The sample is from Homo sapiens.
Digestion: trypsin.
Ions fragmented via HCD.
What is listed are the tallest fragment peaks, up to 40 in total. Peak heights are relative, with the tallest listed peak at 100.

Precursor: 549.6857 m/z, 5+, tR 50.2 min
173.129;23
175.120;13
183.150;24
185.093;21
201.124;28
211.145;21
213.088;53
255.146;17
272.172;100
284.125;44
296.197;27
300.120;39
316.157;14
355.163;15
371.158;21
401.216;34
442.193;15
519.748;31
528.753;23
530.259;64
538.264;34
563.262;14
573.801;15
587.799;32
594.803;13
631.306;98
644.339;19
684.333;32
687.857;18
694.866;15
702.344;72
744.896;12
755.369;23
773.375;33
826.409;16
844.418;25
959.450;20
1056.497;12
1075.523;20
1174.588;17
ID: LSLPLTTNYRDNVISPDAAATEEPR picked at isotope +1, probability 0.90
Source protein: Protocadherin-12 (PCDH12, Q9NPG4)
Residues: 1061-1085
Species: Homo sapiens
Interpreted peaks: y2+ at 272.172, y5+ at 631.306, y6+ at 702.344, y4+ at 530.259, int PD at 213.088, int PDA at 284.125, int SPD at 300.120, y3+ at 401.216, y7+ at 773.375, y6-H2O+ at 684.333, y10-H2O++ at 519.748, b2+ at 201.124, b3-H2O+ at 296.197, y8+ at 844.418, int LP-CO at 183.150, y10++ at 528.753, y7-H2O+ at 755.369, a2+ at 173.129, int SPDA at 371.158, int SP at 185.093, int LP at 211.145, y9+ at 959.450, y2-NH3+ at 255.146, y8-H2O+ at 826.409, b12++ at 694.866, int PDAA at 355.163, y5++ at 316.157, y11-H2O++ at 563.262, y1+ at 175.120, y10+ at 1056.497